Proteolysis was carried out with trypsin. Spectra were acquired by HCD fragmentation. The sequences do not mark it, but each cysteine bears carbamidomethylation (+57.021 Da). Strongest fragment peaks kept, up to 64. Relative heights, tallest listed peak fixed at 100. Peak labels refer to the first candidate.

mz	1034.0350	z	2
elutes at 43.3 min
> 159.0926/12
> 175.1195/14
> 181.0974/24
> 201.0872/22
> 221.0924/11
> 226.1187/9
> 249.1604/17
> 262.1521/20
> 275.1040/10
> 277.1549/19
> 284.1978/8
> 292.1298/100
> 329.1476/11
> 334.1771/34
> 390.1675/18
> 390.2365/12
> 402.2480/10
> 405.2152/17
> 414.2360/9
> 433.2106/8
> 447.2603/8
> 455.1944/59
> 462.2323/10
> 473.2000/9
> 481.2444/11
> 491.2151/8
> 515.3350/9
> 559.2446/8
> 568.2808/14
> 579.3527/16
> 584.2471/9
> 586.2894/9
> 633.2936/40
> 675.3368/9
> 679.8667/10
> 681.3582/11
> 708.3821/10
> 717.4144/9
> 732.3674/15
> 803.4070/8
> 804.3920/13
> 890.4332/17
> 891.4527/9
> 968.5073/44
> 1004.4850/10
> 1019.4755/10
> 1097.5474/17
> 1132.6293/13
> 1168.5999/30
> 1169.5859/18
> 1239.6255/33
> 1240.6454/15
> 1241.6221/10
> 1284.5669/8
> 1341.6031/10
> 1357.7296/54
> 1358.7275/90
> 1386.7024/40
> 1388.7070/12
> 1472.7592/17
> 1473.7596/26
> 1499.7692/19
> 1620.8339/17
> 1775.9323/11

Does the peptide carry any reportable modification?
The answer is no.

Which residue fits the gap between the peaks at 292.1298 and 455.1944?
The peaks are 163.0646 apart, matching tyrosine (Y) with residue mass 163.0633.

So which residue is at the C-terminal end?
The residue is lysine (K).

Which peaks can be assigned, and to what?
- 579.3527: y5
- 708.3821: y6
- 968.5073: y8
- 1097.5474: y9
- 1168.5999: y10
- 1239.6255: y11
- 1386.7024: y12
- 1499.7692: y13
- 1775.9323: y15
- 292.1298: b2
- 455.1944: b3
- 568.2808: b4
- 681.3582: b5
- 277.1549: y2-NH3
- 275.1040: b2-NH3
- 390.1675: internal-EPY
- 390.2365: internal-YLL
- 405.2152: internal-QYL
- 491.2151: internal-PYET
- 675.3368: internal-PYETIA

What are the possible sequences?
YQYLLFAAEPYETIAFK
How sure: almost certain, 99%
Not ruled out: none close
Apparently also in the isolation window: YGILFDPQTSGGLMAIVQR, charge 2, m/z 1033.55; its peaks: y1 175.1195, b2 221.0924, b3 334.1771, y3 402.2480, b4 447.2603, y4 515.3350, y13 1357.7296, y14 1472.7592